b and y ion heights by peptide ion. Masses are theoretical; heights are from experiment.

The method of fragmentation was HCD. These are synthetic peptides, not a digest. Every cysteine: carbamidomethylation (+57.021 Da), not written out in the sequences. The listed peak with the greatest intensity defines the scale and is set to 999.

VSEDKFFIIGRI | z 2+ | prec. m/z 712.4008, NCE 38
<peaks>
132.102	10 = y1
187.108	220 = b2
288.203	30 = y2
316.150	30 = b3
345.224	470 = y3
431.177	90 = b4
458.309	549 = y4
497.316	60 = y8^2+
554.829	20 = y9^2+
559.272	40 = b5
571.393	440 = y5
646.854	30 = b11^2+
662.867	90 = y11^2+
706.341	90 = b6
718.461	969 = y6
853.409	30 = b7
865.529	999 = y7
993.624	230 = y8
1108.651	180 = y9
1237.694	90 = y10
1324.726	70 = y11
</peaks>

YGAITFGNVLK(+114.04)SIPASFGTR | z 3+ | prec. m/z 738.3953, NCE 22
<peaks>
221.092	20 = b2
292.129	80 = b3
333.188	10 = y3
368.193	170 = y7^2+
405.213	60 = b4
506.261	30 = b5
567.289	20 = y5
589.320	20 = y10^2+
638.326	10 = y6
639.846	20 = b11^2+
645.862	10 = y11^2+
653.329	20 = b6
683.362	50 = b12^2+
735.378	999 = y7
739.904	70 = b13^2+
780.928	20 = y14^2+
824.394	10 = b8
848.462	20 = y8
854.462	20 = y15^2+
904.986	70 = y16^2+
923.462	40 = b9
935.495	40 = y9
961.528	20 = y17^2+
1036.546	50 = b10
1478.800	20 = b13
</peaks>

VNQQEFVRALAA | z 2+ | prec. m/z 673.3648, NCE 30
<peaks>
161.092	390 = y2
214.119	529 = b2
342.177	430 = b3
470.236	180 = b4
536.780	739 = b9^2+
599.278	120 = b5
600.383	330 = y6
747.451	739 = y7
876.494	999 = y8
1001.516	90 = b8
1004.552	909 = y9
1072.553	290 = b9
1132.611	370 = y10
1185.637	150 = b10
1246.654	80 = y11
</peaks>

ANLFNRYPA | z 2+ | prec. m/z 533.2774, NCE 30
<peaks>
186.087	979 = b2
187.108	749 = y2
299.171	250 = b3
350.171	80 = y3
358.696	30 = b6^2+
384.195	20 = y6^2+
440.737	60 = y7^2+
446.240	10 = b4
488.754	20 = b8^2+
506.272	100 = y4
620.315	739 = y5
716.384	210 = b6
767.383	999 = y6
879.447	310 = b7
880.468	579 = y7
994.510	20 = y8
</peaks>

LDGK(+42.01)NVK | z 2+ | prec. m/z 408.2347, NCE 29
<peaks>
147.113	460 = y1
229.118	230 = b2
246.181	100 = y2
294.179	20 = y5^2+
360.224	260 = y3
530.330	20 = y4
587.351	819 = y5
702.378	999 = y6
</peaks>

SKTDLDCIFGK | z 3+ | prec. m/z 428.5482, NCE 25
<peaks>
147.113	230 = y1
176.105	20 = y3^2+
204.134	430 = y2
216.134	180 = b2
216.608	50 = b4^2+
232.647	50 = y4^2+
273.150	20 = b5^2+
312.662	110 = y5^2+
317.182	20 = b3
330.664	150 = b6^2+
351.203	999 = y3
370.176	30 = y6^2+
410.679	40 = b7^2+
432.209	380 = b4
464.287	450 = y4
545.293	190 = b5
624.317	460 = y5
660.320	240 = b6
739.344	250 = y6
820.351	220 = b7
852.428	30 = y7
933.435	50 = b8
</peaks>